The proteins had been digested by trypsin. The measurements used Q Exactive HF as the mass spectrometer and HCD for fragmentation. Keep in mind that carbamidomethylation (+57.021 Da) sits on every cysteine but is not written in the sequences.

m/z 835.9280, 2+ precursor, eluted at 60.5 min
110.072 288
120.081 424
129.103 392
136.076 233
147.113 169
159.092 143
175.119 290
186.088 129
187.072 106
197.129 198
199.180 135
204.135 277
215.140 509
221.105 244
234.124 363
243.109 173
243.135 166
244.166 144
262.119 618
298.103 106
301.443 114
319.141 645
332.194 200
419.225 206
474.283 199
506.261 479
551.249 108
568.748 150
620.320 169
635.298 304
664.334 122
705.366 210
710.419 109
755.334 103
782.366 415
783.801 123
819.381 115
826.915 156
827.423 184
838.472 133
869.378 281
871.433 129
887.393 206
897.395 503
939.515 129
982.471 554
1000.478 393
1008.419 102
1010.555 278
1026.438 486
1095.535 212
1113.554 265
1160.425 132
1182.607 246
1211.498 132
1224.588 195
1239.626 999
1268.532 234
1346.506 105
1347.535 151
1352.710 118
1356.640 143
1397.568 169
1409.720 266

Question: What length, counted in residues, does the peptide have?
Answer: The peptide is 15 residues long.

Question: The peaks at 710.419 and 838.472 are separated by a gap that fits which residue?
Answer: Taking the difference yields 128.053, in agreement with glutamine (Q), residue mass 128.059.

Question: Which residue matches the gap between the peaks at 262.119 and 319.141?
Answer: The residue matching the gap of 57.022 is glycine (G), residue mass 57.021.

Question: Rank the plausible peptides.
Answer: NFGIGGDATQHVLWR
How sure: strong

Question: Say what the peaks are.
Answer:
- 110.072: imm H
- 120.081: imm F
- 159.092: imm W
- 175.119: y1
- 234.124: a2
- 262.119: b2
- 319.141: b3
- 474.283: y3
- 620.320: y11 2+
- 705.366: y13 2+
- 710.419: y5
- 826.915: prec-H2O 2+
- 827.423: prec-NH3 2+
- 838.472: y6
- 939.515: y7
- 1010.555: y8
- 1182.607: y10
- 1239.626: y11
- 1352.710: y12
- 1409.720: y13

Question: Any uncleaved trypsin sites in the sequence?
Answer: None present.

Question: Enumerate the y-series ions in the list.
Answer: y1, y3, y5, y6, y7, y8, y10, y11, y12 and y13.

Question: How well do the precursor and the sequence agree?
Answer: The calculated m/z equals 835.9235; accordingly, the error equals +5.4 ppm.

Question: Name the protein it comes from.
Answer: Platelet-activating factor acetylhydrolase IB subunit alpha1 (pafah1b3, Q7ZTU4), residues 69 to 83.